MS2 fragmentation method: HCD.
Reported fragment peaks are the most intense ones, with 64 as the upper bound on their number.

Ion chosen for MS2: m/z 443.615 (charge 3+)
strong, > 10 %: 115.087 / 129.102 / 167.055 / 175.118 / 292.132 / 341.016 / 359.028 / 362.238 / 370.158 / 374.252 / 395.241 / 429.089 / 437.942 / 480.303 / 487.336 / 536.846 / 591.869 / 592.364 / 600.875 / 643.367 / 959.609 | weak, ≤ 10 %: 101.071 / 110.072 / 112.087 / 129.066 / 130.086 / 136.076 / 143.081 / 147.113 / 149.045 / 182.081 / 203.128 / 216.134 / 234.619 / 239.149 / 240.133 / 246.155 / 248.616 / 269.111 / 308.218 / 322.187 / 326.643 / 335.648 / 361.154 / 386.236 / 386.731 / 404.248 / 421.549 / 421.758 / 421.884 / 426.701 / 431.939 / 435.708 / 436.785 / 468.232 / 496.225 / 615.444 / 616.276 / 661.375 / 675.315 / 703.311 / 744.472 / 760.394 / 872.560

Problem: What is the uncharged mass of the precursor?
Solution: Applying (m/z − 1.00728) × 3 yields 1327.823 Da.

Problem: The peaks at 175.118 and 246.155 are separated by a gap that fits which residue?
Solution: The separation is 71.037, consistent with alanine (A) at residue mass 71.037.

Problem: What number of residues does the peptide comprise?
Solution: Number of residues: 11.

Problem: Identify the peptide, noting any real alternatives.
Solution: {"KQISKEKLKAR": 0.99}

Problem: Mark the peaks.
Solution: {"101.071": "imm. Q", "112.087": "imm. R-NH3", "175.118": "y1", "239.149": "b2-H2O", "240.133": "b2-NH3", "246.155": "y2", "308.218": "y5²⁺", "374.252": "y3", "421.758": "b7²⁺", "436.785": "y7²⁺", "437.942": "p-NH3³⁺", "480.303": "y8²⁺", "487.336": "y4", "536.846": "y9²⁺", "591.869": "y10-H2O²⁺", "592.364": "y10-NH3²⁺", "600.875": "y10²⁺", "744.472": "y6", "872.560": "y7", "959.609": "y8"}

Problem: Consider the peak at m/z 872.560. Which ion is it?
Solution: The peak at m/z 872.560 belongs to y7, i.e. the last 7 residues (KEKLKAR), charge 1+.

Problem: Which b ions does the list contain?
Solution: b7.

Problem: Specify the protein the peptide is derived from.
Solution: Putative ATP-dependent RNA helicase DHX57 (DHX57, Q6P158), residues 754 to 764.